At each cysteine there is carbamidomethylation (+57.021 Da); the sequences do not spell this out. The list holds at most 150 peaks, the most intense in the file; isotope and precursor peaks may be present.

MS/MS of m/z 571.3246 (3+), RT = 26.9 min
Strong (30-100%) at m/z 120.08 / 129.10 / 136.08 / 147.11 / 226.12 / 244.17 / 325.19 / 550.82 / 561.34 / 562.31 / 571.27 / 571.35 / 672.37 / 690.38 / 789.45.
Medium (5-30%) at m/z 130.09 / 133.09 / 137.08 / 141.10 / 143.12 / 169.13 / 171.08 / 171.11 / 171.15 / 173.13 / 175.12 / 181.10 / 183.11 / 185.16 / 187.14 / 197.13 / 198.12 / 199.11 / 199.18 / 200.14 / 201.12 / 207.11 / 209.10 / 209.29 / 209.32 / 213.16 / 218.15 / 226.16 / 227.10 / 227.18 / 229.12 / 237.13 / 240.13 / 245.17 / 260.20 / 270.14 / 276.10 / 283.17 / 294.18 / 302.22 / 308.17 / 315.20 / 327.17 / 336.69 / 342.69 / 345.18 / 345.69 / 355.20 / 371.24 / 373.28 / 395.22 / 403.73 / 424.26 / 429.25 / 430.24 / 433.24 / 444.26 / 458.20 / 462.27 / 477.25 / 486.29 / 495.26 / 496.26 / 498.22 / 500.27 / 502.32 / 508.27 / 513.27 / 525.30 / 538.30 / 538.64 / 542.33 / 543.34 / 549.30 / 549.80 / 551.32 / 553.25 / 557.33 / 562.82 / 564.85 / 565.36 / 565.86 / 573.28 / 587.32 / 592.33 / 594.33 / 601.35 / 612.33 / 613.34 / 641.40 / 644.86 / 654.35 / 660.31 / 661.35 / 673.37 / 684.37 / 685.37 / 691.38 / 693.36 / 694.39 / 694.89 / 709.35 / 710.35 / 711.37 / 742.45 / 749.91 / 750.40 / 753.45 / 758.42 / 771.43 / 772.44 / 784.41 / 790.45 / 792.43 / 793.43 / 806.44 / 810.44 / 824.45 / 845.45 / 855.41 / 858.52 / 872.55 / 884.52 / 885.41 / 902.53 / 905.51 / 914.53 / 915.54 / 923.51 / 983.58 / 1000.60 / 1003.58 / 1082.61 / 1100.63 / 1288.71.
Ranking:
1. VPQVSTPTLVEVSRSL - secure
Modified residues: none
Chemical formula: C75H130N20O25
Monoisotopic mass: 1710.9516 Da
Precursor mass error: +0.2 ppm
Cleavages seen: 12 of 15
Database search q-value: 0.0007
Protein: Albumin (ALB, P02769)
Protein positions: 438-453
Specificity: one end was not made by the enzyme
Annotation: y4 at 462.27 | y5 at 561.34 | y6 at 690.38 | y6^2+ at 345.69 | y7 at 789.45 | y7^2+ at 395.22 | y8 at 902.53 | y9 at 1003.58 | y10 at 1100.63 | y10^2+ at 550.82 | y11^2+ at 601.35 | y12 at 1288.71 | y12^2+ at 644.86 | y13^2+ at 694.39 | y14^2+ at 758.42 | y15^3+ at 538.30 | b2 at 197.13 | b3 at 325.19 | b4 at 424.26 | b6 at 612.33 | b8 at 810.44 | b9 at 923.51 | y2-18 at 201.12 | y4-18 at 444.26 | y6-18 at 672.37 | y6-18^2+ at 336.69 | y7-18 at 771.43 | y8-18 at 884.52 | y10-18 at 1082.61 | y14-17^2+ at 749.91 | b6-18 at 594.33 | b8-18 at 792.43 | b9-18 at 905.51 | a2 at 169.13 | int(VSRS) at 430.24 | int(PQVST) at 513.27 | y15^3+ isotope at 538.64 | y10^2+ isotope at 551.32 | b6 isotope at 613.34 | y6-18 isotope at 673.37 | y6 isotope at 691.38 | y13^2+ isotope at 694.89 | y7-18 isotope at 772.44 | y7 isotope at 790.45 | b8-18 isotope at 793.43

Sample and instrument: This sample is of Ursus arctos arctos origin. Recorded for this sample: material: blood plasma (EDTA); extract: 50K MWCO filter permeate. Protein digestion was performed with trypsin. MS instrument: Q Exactive HF | fragmentation: HCD.